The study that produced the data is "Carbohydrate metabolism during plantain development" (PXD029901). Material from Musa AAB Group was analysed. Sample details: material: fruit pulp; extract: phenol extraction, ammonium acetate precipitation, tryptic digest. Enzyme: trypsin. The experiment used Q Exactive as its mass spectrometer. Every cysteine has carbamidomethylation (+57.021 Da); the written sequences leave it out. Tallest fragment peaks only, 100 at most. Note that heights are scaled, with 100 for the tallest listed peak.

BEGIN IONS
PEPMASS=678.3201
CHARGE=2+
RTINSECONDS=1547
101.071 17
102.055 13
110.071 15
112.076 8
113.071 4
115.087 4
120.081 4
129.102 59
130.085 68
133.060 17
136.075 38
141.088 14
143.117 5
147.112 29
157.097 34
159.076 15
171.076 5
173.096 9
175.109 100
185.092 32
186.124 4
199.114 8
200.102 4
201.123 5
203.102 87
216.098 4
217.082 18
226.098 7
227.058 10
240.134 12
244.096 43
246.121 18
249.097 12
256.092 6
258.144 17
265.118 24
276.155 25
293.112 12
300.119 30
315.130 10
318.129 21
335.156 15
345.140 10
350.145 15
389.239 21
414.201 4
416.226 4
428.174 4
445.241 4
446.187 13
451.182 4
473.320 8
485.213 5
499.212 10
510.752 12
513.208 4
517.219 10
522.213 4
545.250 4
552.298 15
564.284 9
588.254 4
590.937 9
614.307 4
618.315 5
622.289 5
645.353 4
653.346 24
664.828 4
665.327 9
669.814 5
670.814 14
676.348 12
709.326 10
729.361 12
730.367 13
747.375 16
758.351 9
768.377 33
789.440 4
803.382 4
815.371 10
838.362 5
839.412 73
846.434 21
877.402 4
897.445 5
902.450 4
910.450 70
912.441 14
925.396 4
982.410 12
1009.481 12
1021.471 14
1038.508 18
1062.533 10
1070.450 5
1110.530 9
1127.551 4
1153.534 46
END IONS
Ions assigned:
| m/z | ion |
|---|---|
| 147.11 | y1 +K |
| 276.16 | y2 +E |
| 389.24 | y3 +I |
| 552.30 | y4 +Y |
| 653.35 | y5 +T |
| 768.38 | y6 +D |
| 839.41 | y7 +A |
| 910.45 | y8 +A |
| 1038.51 | y9 +Q |
| 1153.53 | y10 +D |
| 203.10 | b2 +TT |
| 318.13 | b3 +D |
| 446.19 | b4 +Q |
| 517.22 | b5 +A |
| 129.10 | y1-H2O |
| 130.09 | y1-NH3 |
| 258.14 | y2-H2O |
| 510.75 | y9-H2O 2+ |
| 185.09 | b2-H2O |
| 300.12 | b3-H2O |
| 428.17 | b4-H2O |
| 499.21 | b5-H2O |
| 175.11 | a2 |
| 200.10 | internal-QA |
| 217.08 | internal-TD |
| 265.12 | internal-TY |
| 315.13 | internal-DQA |
| 345.14 | internal-TDQ |
| 451.18 | internal-ADTY |
| 101.07 | imm Q |
| 102.06 | imm E |
| 136.08 | imm Y |
ID: TTDQAADTYIEK (0.99)
PTMs: none; Precursor mass error: +0.3 ppm; Matched intensity: 60%; Protein: (wild Malaysian banana) hypothetical protein (GSMUA_242100.1, A0A804KMW3); Residues: 34-45; Precursor neutral mass: 1354.626 Da; Residues the ladder does not order: none